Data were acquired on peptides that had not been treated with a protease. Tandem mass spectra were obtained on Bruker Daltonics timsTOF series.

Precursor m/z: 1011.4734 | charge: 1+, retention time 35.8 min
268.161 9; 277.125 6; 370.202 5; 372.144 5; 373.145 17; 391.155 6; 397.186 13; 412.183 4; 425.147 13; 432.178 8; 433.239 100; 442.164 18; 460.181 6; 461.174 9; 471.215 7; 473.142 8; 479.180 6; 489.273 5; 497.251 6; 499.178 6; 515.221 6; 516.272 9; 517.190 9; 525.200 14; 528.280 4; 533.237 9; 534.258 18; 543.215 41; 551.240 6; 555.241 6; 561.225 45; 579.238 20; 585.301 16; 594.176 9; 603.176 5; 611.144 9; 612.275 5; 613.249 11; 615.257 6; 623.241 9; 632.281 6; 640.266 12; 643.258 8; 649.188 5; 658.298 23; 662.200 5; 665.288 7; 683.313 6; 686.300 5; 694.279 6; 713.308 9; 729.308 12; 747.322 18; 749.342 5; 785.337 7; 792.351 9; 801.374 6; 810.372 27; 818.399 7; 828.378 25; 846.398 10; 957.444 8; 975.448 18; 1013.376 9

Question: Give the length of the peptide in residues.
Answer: Residue count: 9.

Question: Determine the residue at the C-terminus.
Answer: It is phenylalanine (F).

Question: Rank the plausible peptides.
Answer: EFNSTPAVF [0.99]

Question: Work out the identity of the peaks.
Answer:
268.161  int(PAV)
277.125  b2
391.155  b3
433.239  y4
460.181  b4-H2O
461.174  b4-NH3
516.272  y5-H2O
551.240  a5
561.225  b5-H2O
579.238  b5
658.298  b6-H2O
729.308  b7-H2O
747.322  b7
818.399  a8
828.378  b8-H2O
846.398  b8